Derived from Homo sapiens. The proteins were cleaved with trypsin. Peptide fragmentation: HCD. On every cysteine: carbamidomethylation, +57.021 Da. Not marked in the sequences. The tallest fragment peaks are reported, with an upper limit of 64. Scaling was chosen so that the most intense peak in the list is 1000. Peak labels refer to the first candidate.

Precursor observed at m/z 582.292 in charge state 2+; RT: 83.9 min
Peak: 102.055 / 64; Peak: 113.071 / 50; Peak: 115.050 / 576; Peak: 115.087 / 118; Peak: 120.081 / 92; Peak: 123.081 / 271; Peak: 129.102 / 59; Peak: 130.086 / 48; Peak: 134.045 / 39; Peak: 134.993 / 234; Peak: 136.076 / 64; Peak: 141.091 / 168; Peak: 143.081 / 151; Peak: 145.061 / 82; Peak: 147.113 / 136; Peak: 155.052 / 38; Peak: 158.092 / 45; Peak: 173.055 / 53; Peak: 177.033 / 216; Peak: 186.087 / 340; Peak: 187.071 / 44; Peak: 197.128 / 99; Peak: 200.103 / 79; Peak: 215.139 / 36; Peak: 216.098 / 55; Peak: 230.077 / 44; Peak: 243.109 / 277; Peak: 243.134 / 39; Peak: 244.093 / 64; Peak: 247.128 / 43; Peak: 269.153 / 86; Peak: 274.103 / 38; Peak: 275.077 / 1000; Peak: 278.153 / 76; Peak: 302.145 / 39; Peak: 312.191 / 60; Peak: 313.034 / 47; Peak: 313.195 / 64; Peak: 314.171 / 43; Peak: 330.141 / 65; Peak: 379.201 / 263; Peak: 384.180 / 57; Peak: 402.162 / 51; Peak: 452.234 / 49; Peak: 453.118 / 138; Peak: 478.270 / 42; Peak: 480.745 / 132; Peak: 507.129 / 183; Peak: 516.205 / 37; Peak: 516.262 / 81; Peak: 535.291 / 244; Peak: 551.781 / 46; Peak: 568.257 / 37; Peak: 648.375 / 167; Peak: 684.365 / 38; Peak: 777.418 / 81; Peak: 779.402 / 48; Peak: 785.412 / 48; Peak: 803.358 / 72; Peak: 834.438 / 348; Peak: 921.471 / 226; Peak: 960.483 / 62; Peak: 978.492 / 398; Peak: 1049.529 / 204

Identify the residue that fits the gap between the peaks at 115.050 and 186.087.
Gap: 71.037 | Match: alanine (A) | Residue mass: 71.037

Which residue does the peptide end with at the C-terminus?
The residue is lysine (K).

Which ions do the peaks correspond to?
y1 (147.113); y2 (278.153); y3 (379.201); y4 (478.270); y5 (535.291); y6 (648.375); y7 (777.418); y8 (834.438); y9 (921.471); y10 (978.492); y11 (1049.529); b1 (115.050); b2 (186.087); b3 (243.109); b4 (330.141); b6 (516.205); y1-H2O (129.102); y1-NH3 (130.086); y9-H2O++ (452.234); y10-H2O (960.483); y10-H2O++ (480.745); y11-H2O++ (516.262); a2 (158.092); a4 (302.145); GS internal (145.061); GE internal (187.071); EL-CO internal (215.139); AGS internal (216.098); EL internal (243.134); SGE internal (274.103); immonium E (102.055)

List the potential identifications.
(carb)-AAGSGELGVTMK (firm)

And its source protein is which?
Filamin-B (FLNB, O75369), residues 481 to 492.